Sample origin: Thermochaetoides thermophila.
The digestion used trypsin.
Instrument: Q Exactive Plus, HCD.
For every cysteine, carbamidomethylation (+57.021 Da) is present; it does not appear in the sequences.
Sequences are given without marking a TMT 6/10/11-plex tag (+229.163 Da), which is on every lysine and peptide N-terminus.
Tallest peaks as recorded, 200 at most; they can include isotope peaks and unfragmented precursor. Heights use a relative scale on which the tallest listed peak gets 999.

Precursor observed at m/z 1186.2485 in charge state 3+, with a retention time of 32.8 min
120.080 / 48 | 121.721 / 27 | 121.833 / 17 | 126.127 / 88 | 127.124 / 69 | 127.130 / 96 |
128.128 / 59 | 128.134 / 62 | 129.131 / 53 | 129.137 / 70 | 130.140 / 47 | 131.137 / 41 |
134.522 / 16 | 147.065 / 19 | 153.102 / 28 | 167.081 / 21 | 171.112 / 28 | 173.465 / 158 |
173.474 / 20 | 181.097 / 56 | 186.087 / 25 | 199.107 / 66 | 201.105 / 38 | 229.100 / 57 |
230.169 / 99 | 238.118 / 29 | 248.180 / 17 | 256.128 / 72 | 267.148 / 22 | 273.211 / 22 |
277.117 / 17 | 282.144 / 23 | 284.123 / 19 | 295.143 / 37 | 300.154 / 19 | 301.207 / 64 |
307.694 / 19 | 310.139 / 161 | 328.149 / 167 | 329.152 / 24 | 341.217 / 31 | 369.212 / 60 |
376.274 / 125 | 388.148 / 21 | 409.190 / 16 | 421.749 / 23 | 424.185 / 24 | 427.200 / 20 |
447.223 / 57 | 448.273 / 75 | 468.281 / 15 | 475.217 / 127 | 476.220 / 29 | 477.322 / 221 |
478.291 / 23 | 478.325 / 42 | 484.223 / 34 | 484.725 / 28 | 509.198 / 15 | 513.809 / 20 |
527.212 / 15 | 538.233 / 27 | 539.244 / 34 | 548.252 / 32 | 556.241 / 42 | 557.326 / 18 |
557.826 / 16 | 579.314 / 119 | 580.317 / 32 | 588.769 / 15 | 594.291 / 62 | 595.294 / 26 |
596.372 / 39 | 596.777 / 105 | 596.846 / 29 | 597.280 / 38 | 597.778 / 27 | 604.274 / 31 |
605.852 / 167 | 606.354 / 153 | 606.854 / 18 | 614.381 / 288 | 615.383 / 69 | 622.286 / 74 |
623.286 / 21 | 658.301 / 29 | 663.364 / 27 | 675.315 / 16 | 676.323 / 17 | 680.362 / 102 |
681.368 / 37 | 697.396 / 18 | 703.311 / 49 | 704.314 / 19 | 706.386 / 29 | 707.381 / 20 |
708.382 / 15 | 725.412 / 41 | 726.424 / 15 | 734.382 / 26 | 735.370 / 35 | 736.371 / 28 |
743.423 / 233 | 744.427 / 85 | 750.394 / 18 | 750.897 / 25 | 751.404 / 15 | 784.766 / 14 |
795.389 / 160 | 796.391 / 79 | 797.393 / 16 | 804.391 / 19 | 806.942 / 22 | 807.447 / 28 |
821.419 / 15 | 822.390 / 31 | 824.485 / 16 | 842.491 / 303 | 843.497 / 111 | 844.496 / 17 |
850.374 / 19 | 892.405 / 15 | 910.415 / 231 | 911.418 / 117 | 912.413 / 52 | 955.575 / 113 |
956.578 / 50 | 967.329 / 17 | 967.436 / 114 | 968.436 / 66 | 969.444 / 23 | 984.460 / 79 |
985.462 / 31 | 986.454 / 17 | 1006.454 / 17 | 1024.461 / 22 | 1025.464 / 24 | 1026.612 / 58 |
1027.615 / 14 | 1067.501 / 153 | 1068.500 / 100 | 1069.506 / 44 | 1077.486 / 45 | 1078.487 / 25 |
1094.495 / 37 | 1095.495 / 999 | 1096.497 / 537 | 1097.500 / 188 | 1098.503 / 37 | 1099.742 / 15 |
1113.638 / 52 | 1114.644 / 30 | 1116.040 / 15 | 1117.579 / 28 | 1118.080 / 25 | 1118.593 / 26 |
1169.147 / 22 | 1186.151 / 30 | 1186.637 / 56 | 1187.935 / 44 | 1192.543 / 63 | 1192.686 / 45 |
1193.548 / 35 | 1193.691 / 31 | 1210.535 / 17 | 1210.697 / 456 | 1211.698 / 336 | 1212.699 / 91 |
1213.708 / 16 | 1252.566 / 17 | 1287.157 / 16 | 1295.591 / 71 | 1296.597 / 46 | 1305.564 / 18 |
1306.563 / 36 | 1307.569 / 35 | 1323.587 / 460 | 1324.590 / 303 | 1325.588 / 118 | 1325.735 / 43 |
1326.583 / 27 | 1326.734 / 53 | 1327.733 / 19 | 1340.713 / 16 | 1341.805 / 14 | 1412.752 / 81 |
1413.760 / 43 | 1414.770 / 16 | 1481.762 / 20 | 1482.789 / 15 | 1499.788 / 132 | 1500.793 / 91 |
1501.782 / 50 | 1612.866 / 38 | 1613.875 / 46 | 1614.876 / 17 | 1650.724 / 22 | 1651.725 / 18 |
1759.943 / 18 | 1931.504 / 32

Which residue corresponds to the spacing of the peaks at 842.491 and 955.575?
Delta = 113.084; match: leucine or isoleucine (L/I) (residue mass 113.084).

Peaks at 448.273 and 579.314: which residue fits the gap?
With a residue mass of 131.040, methionine (M) matches the gap of 131.041.

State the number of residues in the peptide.
Its length is 28 residues.

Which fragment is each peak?
1095.495 = b8+ | 1096.497 = b8+ isotope | 1323.587 = b10+ | 1210.697 = y9+ | 1211.698 = y9+ isotope | 842.491 = y5+ | 1324.590 = b10+ isotope | 614.381 = y3+ | 743.423 = y4+ | 910.415 = b6+ | 477.322 = y2+ | 1097.500 = b8+ 2nd isotope | 605.852 = y9++ | 328.149 = int. PTE | 310.139 = int. PTE-H2O | 795.389 = b5+ | 1067.501 = a8+ | 606.354 = y9++ isotope | 1499.788 = y12+ | 475.217 = int. PTEF | 376.274 = y1+ | 579.314 = b3+ | 1325.588 = b10+ 2nd isotope | 911.418 = b6+ isotope | 967.436 = b7+ | 955.575 = y6+ | 843.497 = y5+ isotope | 680.362 = b4+ | 1068.500 = a8+ isotope | 230.169 = cleaved tag | 127.130 = reporter ion | 1212.699 = y9+ 2nd isotope | 1500.793 = y12+ isotope | 126.127 = reporter ion | 744.427 = y4+ isotope | 1412.752 = y11+ | 796.391 = b5+ isotope | 448.273 = b2+ | 622.286 = int. PTEFF | 256.128 = int. PSA | 1295.591 = a10+ | 129.137 = reporter ion | 127.124 = reporter ion | 615.383 = y3+ isotope | 968.436 = b7+ isotope | 199.107 = int. PT | 301.207 = b1+ | 1192.543 = b9+ | 128.134 = reporter ion | 369.212 = int. PSAI | 128.128 = reporter ion | 1026.612 = y7+ | 229.100 = int. PM | 181.097 = int. PT-H2O | 129.131 = reporter ion | 912.413 = b6+ 2nd isotope | 1113.638 = y8+ | 956.578 = y6+ isotope | 703.311 = int. PMPTEF | 120.080 = Imm-F | 130.140 = reporter ion | 1296.597 = a10+ isotope | 1613.875 = y13+ isotope | 1192.686 = y9-H2O+ | 1077.486 = b8-H2O+ | 1069.506 = a8+ 2nd isotope | 1413.760 = y11+ isotope | 556.241 = int. PMPTE | 478.325 = y2+ isotope | 725.412 = y4-H2O+ | 131.137 = reporter ion | 596.372 = y3-H2O+ | 1612.866 = y13+ | 201.105 = int. PM-CO | 681.368 = b4+ isotope | 295.143 = int. FF | 1098.503 = b8+ 3rd isotope | 1306.563 = b10-NH3+ | 1307.569 = b10-NH3+ isotope | 735.370 = int. PTEFFL | 1193.548 = b9+ isotope | 580.317 = b3+ isotope | 1193.691 = y9-H2O+ isotope | 1114.644 = y8+ isotope | 596.846 = y9-H2O++ | 476.220 = int. PTEF isotope | 238.118 = int. PSA-H2O | 736.371 = int. PTEFFL isotope | 807.447 = y13++ isotope | 1117.579 = y18++ | 171.112 = int. PT-CO | 1326.583 = b10+ 3rd isotope | 663.364 = y10++ | 186.087 = int. GQ | 750.897 = y12++ isotope | 1078.487 = b8-H2O+ isotope | 1118.080 = y18++ isotope | 424.185 = int. EFF | 329.152 = int. PTE isotope | 969.444 = b7+ 2nd isotope | 478.291 = y6++ | 421.749 = y5++ | 267.148 = int. FF-CO | 806.942 = y13++ | 1650.724 = b13+ | 273.211 = a1+ | 623.286 = int. PTEFF isotope | 1481.762 = y12-H2O+ | 513.809 = y7++ | 427.200 = int. PMPT | 704.314 = int. PMPTEF isotope | 307.694 = y3++ | 1651.725 = b13+ isotope | 606.854 = y9++ 2nd isotope | 557.326 = y8++ | 1759.943 = y14+ | 750.394 = y12++ | 277.117 = int. EF | 844.496 = y5+ 2nd isotope | 1614.876 = y13+ 2nd isotope | 1213.708 = y9+ 3rd isotope | 824.485 = y5-H2O+ | 557.826 = y8++ isotope | 1414.770 = y11+ 2nd isotope | 797.393 = b5+ 2nd isotope | 892.405 = b6-H2O+ | 751.404 = y12++ 2nd isotope | 468.281 = int. PSAIV | 1027.615 = y7+ isotope

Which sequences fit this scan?
AFMTDDGQPMPTEFFLSSDPSAIVEHTK
P(correct): 99%
Alternatives: none in contention

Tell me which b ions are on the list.
b1, b2, b3, b4, b5, b6, b7, b8, b9, b10 and b13.

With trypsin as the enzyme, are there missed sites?
No, none.

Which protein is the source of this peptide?
glutamine--fructose-6-phosphate transaminase (isomerizing) (CTHT_0003740, G0RZP9, Chaetomium thermophilum), residues 314 to 341.

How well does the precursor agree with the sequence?
We calculate m/z 1186.2509, so the error is -2.0 ppm.